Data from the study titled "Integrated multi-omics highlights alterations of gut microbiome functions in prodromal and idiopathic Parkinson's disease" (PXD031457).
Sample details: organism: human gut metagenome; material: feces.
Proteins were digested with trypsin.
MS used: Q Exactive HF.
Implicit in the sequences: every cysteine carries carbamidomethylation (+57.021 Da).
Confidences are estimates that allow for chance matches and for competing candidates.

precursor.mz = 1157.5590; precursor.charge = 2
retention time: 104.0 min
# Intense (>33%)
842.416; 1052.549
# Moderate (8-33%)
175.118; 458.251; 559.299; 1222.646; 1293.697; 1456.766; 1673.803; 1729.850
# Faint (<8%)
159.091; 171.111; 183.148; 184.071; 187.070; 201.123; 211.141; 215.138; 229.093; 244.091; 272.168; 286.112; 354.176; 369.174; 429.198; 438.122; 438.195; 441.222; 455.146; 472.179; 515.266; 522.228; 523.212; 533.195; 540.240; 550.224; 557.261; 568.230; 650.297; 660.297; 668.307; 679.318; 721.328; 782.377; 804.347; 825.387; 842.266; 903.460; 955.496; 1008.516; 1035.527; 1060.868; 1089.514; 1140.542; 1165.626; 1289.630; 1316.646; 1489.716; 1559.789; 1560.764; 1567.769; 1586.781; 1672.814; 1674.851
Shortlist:
  GENNGIGSEYAGIPLPGETPWR | 0.99
Mods: none | Molecular formula: C102H152N28O34 | Monoisotopic mass: 2313.1026 Da | Matched intensity: 74% | Bond coverage: 14 of 21 | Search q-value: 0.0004
Fragment ions: W immonium at 159.091 | internal-GI at 171.111 | y1 at 175.118 | internal-IP-CO at 183.148 | b2 at 187.070 | internal-IP at 211.141 | internal-NN at 229.093 | internal-EN at 244.091 | internal-NNG at 286.112 | y3-NH3 at 441.222 | b5-NH3 at 455.146 | y3 at 458.251 | b5 at 472.179 | y4 at 559.299 | b6-NH3 at 568.230 | y7-NH3 at 825.387 | y7 at 842.416 | y8 at 955.496 | y9-NH3 at 1035.527 | y9 at 1052.549 | y10 at 1165.626 | y11 at 1222.646 | y12 at 1293.697 | y13 at 1456.766 | y14-H2O at 1567.769 | y15 at 1672.814 | y16 at 1729.850